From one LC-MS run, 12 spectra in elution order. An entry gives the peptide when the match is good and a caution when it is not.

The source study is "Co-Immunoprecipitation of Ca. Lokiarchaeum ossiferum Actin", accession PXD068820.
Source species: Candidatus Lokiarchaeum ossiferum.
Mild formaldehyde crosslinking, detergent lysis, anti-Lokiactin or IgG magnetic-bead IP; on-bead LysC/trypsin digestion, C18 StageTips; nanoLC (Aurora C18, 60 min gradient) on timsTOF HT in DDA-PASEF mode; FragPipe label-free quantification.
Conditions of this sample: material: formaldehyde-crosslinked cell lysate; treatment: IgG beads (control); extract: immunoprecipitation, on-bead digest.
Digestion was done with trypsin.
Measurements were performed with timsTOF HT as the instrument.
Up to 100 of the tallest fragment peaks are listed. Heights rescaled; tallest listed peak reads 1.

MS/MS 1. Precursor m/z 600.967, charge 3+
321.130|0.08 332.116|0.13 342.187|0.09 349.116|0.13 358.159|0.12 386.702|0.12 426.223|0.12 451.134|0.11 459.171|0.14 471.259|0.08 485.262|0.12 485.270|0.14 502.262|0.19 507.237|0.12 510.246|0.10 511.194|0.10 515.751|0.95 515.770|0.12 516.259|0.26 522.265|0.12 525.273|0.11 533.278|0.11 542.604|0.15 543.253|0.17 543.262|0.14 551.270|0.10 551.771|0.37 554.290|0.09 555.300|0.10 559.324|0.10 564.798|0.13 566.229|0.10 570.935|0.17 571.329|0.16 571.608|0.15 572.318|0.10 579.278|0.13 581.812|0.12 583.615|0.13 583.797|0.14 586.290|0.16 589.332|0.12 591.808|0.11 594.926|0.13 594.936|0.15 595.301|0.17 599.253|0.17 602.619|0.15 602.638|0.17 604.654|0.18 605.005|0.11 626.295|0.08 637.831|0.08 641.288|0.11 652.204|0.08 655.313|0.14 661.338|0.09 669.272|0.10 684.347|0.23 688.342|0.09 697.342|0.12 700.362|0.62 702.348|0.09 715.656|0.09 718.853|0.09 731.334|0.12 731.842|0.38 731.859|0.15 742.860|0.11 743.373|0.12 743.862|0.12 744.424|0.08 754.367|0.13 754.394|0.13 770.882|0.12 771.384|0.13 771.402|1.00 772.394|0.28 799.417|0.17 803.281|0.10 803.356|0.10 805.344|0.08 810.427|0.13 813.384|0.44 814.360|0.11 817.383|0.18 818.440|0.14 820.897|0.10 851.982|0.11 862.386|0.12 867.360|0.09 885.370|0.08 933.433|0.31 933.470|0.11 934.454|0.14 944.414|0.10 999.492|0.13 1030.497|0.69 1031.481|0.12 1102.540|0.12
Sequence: KLNESQAPKADN(-nh3)NFNK [65%] / KLNESQAPKADNN(-nh3)FNK [10%] / something else [25%]
The doubt is over which residue is modified.
Matched peaks for the first candidate: 426.223 b_8-NH3²⁺, 485.270 b_4, 507.237 y_9-NH3²⁺, 515.751 y_9²⁺, 522.265 y_4, 551.270 y_10²⁺, 554.290 b_5-H2O, 591.808 b_11²⁺, 595.301 p-NH3³⁺, 688.342 b_13-H2O²⁺, 697.342 b_13²⁺, 700.362 b_6, 754.367 b_7-NH3, 770.882 b_14²⁺, 771.384 b_14²⁺+i, 771.402 b_7, 805.344 y_7, 933.433 y_8, 1030.497 y_9

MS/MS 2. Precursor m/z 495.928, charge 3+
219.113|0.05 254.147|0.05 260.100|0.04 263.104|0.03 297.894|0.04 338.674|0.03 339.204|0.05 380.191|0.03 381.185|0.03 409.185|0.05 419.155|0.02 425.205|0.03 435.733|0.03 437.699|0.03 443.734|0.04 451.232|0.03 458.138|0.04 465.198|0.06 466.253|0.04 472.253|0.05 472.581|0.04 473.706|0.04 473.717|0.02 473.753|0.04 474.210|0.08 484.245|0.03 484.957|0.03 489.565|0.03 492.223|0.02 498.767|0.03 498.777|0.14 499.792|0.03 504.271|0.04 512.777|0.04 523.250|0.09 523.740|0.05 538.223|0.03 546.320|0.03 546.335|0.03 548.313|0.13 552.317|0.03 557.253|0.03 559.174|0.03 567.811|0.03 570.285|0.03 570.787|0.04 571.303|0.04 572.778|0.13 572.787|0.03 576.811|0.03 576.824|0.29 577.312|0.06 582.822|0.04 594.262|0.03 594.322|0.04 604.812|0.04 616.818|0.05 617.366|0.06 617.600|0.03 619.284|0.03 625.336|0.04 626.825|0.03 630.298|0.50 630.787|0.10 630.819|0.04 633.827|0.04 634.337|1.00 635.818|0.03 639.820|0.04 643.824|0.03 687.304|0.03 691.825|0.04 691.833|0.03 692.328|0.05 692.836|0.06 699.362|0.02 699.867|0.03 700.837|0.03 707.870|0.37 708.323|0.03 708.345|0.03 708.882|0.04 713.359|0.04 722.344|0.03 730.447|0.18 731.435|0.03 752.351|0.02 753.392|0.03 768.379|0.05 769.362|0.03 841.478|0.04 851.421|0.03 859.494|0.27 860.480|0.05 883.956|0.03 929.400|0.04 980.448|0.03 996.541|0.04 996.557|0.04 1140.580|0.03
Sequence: AFDGVHELAQEK(me)K [45%] / AFDGVHELAQE(me)KK [35%] / something else [20%]
The doubt is over which residue is modified.
Protein: Glutamate dehydrogenase (NEF87_004432, A0ABY6HZ48)
Matched peaks for the first candidate: 219.113 b_2, 263.104 int FD, 380.191 int HEL, 409.185 int DGVH, 451.232 int HELA, 472.253 y_12³⁺, 498.777 y_8²⁺, 546.320 y_4, 548.313 y_9²⁺, 567.811 y_10-H2O²⁺, 576.824 y_10²⁺, 617.366 y_5, 625.336 y_11-H2O²⁺, 634.337 y_11²⁺, 699.362 y_12-NH3²⁺, 699.867 y_12-NH3²⁺+i, 707.870 y_12²⁺, 730.447 y_6, 841.478 y_7-H2O, 859.494 y_7, 996.541 y_8

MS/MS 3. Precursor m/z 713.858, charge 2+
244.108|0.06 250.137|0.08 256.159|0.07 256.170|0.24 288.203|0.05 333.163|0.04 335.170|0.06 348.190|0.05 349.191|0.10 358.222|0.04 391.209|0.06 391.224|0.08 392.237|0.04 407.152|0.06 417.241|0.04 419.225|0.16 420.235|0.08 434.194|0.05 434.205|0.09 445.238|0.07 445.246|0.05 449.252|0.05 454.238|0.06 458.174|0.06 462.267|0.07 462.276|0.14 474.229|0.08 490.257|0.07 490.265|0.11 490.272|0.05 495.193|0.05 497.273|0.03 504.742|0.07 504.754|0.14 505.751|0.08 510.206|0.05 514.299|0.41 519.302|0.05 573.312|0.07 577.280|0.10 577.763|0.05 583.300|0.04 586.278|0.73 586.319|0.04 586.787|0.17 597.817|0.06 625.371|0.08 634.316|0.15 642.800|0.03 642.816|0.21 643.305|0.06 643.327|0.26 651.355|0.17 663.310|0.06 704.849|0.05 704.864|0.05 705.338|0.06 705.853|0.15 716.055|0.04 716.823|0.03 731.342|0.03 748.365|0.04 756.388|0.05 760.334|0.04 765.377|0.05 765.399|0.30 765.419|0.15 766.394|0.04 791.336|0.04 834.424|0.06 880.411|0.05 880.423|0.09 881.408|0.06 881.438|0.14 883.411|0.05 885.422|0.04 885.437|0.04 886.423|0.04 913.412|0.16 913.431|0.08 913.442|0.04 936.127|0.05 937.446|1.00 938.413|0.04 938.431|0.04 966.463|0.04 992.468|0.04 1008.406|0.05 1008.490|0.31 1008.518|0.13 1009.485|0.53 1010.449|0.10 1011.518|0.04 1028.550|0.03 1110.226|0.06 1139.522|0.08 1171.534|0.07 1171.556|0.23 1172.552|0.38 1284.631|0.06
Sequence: AALYAGN(deam)NHPEIR [98%]
Mods: deamidation on N7
Matched intensity: 48%
Backbone bonds with an ion: 10 of 12
Protein: Ketoisovalerate oxidoreductase subunit VorA (NEF87_002289, A0ABY6HU73)
Matched peaks: 256.170 b_3, 288.203 y_2, 348.190 int ALY, 417.241 y_3, 419.225 b_4, 462.267 a_5, 490.265 b_5, 497.273 y_4-NH3, 504.742 y_9²⁺, 514.299 y_4, 577.280 y_10-H2O²⁺, 577.763 y_10-NH3²⁺, 586.278 y_10²⁺, 634.316 y_11-NH3²⁺, 642.816 y_11²⁺, 651.355 y_5, 704.849 p-H2O²⁺, 705.338 p-NH3²⁺, 748.365 y_6-NH3, 765.399 y_6, 880.423 y_7, 885.422 a_9, 886.423 a_9+i, 913.412 b_9, 937.446 y_8, 992.468 b_10-H2O, 1008.490 y_9, 1139.522 b_11, 1171.556 y_10, 1284.631 y_11

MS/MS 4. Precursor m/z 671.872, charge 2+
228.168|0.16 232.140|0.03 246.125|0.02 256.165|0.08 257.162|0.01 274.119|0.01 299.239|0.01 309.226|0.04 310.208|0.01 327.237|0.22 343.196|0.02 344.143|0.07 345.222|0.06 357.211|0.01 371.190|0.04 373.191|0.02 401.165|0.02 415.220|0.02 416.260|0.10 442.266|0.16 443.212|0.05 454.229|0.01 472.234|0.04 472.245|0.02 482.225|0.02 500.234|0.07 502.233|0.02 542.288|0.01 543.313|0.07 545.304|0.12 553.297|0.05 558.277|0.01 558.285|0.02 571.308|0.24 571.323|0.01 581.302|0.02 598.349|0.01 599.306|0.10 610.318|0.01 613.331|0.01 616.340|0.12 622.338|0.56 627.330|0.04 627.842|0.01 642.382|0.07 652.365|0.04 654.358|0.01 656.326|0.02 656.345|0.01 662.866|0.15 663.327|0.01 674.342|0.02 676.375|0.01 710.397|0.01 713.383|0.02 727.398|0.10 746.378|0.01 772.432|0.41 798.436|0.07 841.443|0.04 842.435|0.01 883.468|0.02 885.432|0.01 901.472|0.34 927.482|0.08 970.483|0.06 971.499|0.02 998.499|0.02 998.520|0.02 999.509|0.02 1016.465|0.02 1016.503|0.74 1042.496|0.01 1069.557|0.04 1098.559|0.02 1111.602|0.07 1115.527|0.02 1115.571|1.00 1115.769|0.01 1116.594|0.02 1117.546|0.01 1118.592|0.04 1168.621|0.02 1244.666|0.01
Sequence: not identified

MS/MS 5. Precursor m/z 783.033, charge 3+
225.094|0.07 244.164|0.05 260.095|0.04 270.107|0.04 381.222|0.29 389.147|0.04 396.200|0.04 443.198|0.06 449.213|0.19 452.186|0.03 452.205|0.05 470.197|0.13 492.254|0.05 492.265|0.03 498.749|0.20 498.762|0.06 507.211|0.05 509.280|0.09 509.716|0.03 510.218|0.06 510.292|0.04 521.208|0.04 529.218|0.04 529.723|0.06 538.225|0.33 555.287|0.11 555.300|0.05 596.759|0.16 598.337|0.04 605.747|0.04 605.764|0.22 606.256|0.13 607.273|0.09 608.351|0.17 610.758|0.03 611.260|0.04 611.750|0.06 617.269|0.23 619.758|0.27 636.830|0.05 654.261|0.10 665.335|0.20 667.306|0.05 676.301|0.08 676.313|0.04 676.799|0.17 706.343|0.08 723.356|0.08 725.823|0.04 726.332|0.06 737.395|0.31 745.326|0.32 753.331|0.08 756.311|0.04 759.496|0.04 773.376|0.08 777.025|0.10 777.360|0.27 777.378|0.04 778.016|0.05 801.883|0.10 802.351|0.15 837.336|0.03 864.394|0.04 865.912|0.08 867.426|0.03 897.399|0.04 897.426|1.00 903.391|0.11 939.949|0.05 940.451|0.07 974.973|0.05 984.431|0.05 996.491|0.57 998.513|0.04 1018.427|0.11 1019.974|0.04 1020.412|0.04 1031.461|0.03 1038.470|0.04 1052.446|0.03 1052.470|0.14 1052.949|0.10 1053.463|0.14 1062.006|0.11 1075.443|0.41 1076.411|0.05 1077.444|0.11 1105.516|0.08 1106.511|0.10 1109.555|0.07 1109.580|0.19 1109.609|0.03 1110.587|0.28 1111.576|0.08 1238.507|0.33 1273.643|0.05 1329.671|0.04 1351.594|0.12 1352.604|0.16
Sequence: no confident match

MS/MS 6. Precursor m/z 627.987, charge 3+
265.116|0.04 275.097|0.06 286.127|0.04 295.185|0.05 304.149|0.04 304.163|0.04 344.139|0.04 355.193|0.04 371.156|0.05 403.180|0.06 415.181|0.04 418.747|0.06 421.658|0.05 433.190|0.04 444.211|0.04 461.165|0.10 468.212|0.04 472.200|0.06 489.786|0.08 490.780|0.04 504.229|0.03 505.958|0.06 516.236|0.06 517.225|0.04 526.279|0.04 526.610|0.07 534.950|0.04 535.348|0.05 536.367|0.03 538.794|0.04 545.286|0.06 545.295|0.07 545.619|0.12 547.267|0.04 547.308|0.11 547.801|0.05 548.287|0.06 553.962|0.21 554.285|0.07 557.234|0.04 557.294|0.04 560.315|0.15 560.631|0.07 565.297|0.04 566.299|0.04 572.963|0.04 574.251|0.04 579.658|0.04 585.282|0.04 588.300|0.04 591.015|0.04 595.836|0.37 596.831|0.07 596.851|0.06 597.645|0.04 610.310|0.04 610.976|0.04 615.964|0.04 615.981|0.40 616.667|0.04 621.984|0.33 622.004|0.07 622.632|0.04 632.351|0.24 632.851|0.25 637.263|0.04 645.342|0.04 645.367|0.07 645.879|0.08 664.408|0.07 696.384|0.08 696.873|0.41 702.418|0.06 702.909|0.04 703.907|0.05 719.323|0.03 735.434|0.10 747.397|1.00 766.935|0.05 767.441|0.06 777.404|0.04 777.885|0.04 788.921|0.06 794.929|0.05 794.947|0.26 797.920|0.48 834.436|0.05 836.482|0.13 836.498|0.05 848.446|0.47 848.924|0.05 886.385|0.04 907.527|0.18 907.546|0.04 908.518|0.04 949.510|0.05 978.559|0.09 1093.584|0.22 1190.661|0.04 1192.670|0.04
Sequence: GETTTEAVDAATAEK(me)VFK [45%] / GETTTEAVDAATAE(me)KVFK [35%] / something else [20%]
The doubt is over which residue is modified.
Protein: Immunoglobulin G-binding protein G (spg, P06654)
Matched peaks for the first candidate: 304.149 int TTT, 371.156 b_4-H2O, 403.180 int TTEA, 415.181 int EAVD, 418.747 y_7²⁺, 433.190 int ETTT, 472.200 b_5-H2O, 489.786 y_9²⁺, 538.794 y_10-NH3²⁺, 547.308 y_10²⁺, 596.831 y_11²⁺, 621.984 p-H2O³⁺, 632.351 y_12²⁺, 632.851 y_12²⁺+i, 664.408 y_5, 696.873 y_13²⁺, 735.434 y_6, 747.397 y_14²⁺, 788.921 y_15-H2O²⁺, 797.920 y_15²⁺, 836.482 y_7, 848.446 y_16²⁺, 886.385 b_9-H2O, 907.527 y_8, 978.559 y_9, 1093.584 y_10, 1192.670 y_11

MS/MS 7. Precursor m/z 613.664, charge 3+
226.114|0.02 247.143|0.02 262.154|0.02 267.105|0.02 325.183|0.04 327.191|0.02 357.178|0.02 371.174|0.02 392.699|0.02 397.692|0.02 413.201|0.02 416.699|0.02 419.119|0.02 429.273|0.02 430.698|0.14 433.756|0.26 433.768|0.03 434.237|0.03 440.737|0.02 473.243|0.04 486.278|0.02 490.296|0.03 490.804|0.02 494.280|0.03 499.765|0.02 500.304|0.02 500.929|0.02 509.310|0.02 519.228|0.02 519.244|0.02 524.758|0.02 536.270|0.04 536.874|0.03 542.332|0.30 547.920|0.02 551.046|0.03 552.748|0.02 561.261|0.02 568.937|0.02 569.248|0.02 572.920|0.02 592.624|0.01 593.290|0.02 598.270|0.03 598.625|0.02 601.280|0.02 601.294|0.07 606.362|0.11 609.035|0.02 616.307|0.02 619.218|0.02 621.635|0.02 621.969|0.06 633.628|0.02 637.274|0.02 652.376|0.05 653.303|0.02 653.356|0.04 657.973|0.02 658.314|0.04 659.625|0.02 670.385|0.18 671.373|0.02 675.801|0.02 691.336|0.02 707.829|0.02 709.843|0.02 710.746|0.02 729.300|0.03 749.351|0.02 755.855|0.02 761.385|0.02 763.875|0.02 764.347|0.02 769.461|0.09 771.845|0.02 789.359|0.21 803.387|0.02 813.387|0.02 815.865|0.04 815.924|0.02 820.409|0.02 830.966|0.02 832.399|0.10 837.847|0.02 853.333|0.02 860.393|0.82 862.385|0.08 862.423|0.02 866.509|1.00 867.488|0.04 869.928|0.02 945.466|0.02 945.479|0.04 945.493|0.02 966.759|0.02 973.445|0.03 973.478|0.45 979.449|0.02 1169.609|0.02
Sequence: TIRDN(deam)GMAIPVQPAINK [95%]
Mods: deamidation on N5
Matched intensity: 69%
Backbone bonds with an ion: 8 of 16
Protein: H(2):CoB-CoM heterodisulfide,ferredoxin reductase subunit C (NEF87_001641, A0ABY6HPB4)
Matched peaks: 327.191 y_6-NH3²⁺, 430.698 b_8²⁺, 433.756 y_8²⁺, 490.296 y_9²⁺, 542.332 y_5, 601.294 b_5, 606.362 int PVQPAI, 653.356 y_6-NH3, 658.314 b_6, 670.385 y_6, 769.461 y_7, 789.359 b_7, 832.399 a_8, 860.393 b_8, 866.509 y_8, 945.479 a_9, 973.478 b_9, 1169.609 b_11

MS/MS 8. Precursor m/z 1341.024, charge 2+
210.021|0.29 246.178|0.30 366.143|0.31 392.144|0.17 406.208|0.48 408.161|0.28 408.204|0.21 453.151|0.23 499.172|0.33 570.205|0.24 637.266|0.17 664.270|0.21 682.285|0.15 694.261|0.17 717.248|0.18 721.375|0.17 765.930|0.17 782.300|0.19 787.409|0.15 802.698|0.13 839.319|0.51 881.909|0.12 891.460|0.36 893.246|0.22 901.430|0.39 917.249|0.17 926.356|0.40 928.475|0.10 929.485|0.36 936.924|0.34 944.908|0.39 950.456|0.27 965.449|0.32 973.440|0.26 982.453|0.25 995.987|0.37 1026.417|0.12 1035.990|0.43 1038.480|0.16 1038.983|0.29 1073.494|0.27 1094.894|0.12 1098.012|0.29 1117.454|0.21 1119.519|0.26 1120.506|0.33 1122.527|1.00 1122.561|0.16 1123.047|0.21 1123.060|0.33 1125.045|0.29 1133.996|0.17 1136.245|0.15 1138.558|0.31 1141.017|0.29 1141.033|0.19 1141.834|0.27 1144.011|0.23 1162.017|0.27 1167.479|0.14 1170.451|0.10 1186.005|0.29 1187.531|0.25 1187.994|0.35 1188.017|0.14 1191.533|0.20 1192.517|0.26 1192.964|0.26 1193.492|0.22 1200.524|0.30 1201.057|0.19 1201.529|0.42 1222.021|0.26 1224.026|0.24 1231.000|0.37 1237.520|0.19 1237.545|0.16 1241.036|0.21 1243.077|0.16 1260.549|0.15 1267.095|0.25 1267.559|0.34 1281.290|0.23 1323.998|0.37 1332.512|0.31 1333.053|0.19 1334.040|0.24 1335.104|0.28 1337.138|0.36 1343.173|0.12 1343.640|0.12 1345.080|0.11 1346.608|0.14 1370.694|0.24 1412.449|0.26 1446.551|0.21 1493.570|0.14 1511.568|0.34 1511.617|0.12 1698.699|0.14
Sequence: LSDFSC(cam)ESGWNC(cam)VDC(cam)DENVC(cam)VK with an M+1 precursor [55%] / something else [45%]
Matched peaks: 246.178 y_2, 406.208 y_3, 839.319 b_7, 926.356 b_8, 1237.520 y_10, 1493.570 y_12-H2O, 1511.568 y_12

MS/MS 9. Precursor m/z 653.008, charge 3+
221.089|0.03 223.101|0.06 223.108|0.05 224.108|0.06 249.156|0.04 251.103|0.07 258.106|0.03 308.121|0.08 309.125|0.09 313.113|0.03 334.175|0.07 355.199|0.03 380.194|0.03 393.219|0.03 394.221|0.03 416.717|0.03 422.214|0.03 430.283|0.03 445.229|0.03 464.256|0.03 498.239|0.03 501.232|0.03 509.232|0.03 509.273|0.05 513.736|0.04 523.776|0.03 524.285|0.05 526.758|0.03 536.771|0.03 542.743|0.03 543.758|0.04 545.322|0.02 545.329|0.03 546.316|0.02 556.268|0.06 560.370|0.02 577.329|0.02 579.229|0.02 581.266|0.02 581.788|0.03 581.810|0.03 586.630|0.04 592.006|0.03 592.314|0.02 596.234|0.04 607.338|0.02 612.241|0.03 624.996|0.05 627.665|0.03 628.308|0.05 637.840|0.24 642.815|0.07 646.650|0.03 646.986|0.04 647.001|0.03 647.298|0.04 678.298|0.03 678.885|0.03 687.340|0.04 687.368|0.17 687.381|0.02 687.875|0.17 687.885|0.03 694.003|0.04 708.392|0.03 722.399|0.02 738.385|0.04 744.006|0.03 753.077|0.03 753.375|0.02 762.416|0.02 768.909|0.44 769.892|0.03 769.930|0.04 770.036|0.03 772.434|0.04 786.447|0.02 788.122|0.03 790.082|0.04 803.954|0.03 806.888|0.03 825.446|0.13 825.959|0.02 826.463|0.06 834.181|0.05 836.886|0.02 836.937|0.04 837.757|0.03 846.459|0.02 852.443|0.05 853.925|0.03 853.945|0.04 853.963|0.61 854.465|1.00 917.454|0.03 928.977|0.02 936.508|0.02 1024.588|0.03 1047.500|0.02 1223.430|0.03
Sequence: SYGLYVIDLTATDDRVR [99%]
Mods: none
Matched intensity: 52%
Backbone bonds with an ion: 9 of 16
Protein: Small ribosomal subunit protein uS2 (rps2, A0ABY6I038)
Matched peaks: 223.108 a_2, 251.103 b_2, 308.121 b_3, 334.175 int YGL, 416.717 y_7²⁺, 430.283 y_3, 523.776 y_9²⁺, 545.322 y_4, 637.840 y_11²⁺, 647.001 p-H2O³⁺, 687.368 y_12²⁺, 687.875 y_12²⁺+i, 768.909 y_13²⁺, 825.446 y_14²⁺, 853.963 y_15²⁺, 854.465 y_15²⁺+i

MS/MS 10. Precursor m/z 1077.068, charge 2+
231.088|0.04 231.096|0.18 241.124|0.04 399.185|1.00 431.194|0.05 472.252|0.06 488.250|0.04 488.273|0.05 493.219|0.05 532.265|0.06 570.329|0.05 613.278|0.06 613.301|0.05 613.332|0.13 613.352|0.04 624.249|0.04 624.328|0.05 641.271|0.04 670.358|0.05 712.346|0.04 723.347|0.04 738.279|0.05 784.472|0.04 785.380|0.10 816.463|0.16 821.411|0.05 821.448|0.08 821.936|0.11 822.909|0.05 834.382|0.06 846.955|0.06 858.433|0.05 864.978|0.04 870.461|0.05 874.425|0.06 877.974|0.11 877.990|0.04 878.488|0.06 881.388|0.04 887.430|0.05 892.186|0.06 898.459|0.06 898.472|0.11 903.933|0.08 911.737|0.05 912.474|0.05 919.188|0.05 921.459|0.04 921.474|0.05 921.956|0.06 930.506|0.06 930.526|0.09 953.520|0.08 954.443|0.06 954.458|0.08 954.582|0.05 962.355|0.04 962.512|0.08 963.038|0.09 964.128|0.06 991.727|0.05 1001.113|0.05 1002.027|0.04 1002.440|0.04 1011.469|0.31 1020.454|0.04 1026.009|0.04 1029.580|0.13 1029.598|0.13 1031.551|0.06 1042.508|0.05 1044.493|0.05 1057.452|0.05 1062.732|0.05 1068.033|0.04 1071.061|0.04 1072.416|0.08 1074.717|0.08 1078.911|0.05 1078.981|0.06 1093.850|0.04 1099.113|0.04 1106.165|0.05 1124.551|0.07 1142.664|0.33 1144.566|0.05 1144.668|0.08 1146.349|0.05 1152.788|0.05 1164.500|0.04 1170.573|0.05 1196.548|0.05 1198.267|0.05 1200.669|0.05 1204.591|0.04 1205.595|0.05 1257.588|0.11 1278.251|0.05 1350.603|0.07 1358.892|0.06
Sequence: RFTANIINVIGPETDIPAPD [85%] / something else [15%]
Mods: none
Matched intensity: 35%
Backbone bonds with an ion: 8 of 19
Protein: Glutamate dehydrogenase (NEF87_004432, A0ABY6HZ48)
Matched peaks: 231.096 y_2, 399.185 y_4, 816.463 b_7, 821.448 b_15²⁺, 877.974 b_16²⁺, 930.506 b_8, 953.520 b_18-NH3²⁺, 954.443 y_9, 1002.027 b_19-NH3²⁺, 1011.469 y_10, 1029.580 b_9, 1124.551 y_11, 1142.664 b_10, 1205.595 y_12-H2O

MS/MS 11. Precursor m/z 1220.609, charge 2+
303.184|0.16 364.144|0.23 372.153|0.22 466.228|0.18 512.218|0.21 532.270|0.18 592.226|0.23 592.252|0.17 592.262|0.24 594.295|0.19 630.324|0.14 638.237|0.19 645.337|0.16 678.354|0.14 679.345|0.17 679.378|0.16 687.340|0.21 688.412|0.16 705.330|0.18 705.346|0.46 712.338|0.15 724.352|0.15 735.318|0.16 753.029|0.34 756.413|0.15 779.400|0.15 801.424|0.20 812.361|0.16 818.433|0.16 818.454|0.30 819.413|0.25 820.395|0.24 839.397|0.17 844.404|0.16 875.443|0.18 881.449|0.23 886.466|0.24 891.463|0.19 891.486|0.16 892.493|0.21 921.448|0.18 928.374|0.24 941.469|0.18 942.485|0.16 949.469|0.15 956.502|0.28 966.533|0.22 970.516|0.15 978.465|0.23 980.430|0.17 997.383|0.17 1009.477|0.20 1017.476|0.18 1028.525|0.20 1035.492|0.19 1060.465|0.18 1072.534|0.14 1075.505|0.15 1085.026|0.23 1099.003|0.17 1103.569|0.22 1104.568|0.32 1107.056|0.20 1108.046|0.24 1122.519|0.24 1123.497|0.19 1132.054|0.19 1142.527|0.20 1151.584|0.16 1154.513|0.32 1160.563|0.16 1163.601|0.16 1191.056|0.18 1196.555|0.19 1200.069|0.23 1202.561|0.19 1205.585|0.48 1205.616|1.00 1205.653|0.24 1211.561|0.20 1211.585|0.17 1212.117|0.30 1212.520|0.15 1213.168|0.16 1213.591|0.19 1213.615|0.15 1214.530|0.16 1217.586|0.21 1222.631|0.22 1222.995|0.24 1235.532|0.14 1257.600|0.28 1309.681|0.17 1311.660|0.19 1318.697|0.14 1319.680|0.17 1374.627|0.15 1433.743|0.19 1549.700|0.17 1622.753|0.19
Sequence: EVSEFLLGC(cam)SLPVGTQWAYAGR [70%] / something else [30%]
Matched peaks: 592.262 b_5, 594.295 y_11-H2O²⁺, 687.340 b_6-H2O, 705.346 b_6, 818.433 b_7, 875.443 b_8, 1009.477 y_9, 1017.476 b_9-H2O, 1035.492 b_9, 1122.519 b_10, 1205.616 y_11, 1211.585 p-H2O²⁺, 1217.586 b_11-H2O, 1318.697 y_12, 1622.753 y_15

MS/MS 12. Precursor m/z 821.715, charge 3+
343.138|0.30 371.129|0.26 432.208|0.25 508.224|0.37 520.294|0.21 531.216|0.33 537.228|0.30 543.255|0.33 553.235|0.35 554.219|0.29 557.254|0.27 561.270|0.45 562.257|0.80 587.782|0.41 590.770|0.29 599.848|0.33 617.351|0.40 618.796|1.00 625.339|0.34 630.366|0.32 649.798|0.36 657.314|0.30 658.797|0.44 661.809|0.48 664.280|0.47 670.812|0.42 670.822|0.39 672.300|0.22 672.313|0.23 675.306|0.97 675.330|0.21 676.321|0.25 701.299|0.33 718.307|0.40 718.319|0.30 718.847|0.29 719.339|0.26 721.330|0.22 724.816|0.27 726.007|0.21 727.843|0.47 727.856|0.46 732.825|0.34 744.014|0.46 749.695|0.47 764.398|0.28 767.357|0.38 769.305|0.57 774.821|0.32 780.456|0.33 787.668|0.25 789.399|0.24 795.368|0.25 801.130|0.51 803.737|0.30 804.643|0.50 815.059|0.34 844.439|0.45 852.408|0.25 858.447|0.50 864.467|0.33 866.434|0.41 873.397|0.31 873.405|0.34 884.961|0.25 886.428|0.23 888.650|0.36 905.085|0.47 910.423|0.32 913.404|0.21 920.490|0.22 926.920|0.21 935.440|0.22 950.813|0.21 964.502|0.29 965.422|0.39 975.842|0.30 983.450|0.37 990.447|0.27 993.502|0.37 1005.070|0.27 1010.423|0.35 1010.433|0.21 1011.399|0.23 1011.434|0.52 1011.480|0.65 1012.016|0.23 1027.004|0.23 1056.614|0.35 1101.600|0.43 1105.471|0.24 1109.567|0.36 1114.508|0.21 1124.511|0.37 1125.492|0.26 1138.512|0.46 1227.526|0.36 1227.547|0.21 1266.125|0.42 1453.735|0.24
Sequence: EQQNAFYEILNMPN(-nh3)LNEEQR [30%] / something else [70%]
Matched peaks: 543.255 y_4-H2O, 553.235 b_5-H2O, 554.219 b_5-NH3, 557.254 y_9²⁺, 561.270 y_4, 661.809 y_11-H2O²⁺, 670.812 y_11²⁺, 675.306 y_5, 701.299 b_6-NH3, 718.319 b_6, 718.847 y_12-NH3²⁺, 873.405 y_14²⁺, 965.422 y_8-NH3, 1010.423 b_8, 1227.547 y_10, 1453.735 y_12